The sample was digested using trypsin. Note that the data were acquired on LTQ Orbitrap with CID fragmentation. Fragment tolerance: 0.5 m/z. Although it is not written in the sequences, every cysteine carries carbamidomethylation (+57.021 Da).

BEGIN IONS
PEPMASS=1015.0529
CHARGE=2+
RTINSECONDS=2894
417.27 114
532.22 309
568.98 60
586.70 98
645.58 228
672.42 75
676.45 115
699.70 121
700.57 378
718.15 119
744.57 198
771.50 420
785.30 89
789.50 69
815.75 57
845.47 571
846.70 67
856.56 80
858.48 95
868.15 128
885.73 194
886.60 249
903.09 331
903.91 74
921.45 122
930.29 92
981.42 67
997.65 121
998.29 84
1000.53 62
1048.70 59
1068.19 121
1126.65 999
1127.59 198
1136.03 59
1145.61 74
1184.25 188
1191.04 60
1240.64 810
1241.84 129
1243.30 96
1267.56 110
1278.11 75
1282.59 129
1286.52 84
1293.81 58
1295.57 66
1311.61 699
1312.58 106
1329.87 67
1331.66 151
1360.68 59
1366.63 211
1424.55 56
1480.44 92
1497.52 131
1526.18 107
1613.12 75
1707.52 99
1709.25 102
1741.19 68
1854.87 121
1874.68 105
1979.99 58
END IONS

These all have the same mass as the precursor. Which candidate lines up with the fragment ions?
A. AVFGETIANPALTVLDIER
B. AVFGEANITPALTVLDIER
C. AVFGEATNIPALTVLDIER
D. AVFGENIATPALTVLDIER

It is A, AVFGETIANPALTVLDIER. The matched b and y ions number 20 for A, 15 for B, 16 for C and 15 for D.

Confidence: near certain
Labelled peaks: 1126.65 (y10), 1240.64 (y11), 1311.61 (y12), 845.47 (y7), 771.50 (b8-H2O), 700.57 (b7-H2O), 532.22 (y4), 645.58 (y5), 1366.63 (b14-H2O), 1127.59 (y10 iso1), 744.57 (y6), 1241.84 (y11 iso1), 1854.87 (b18), 718.15 (b7), 417.27 (y3), 1267.56 (b13-H2O), 1312.58 (y12 iso1), 930.29 (y17^2+), 856.56 (y16^2+), 789.50 (b8), 1000.53 (b10), 1293.81 (y12-H2O), 1424.55 (y13)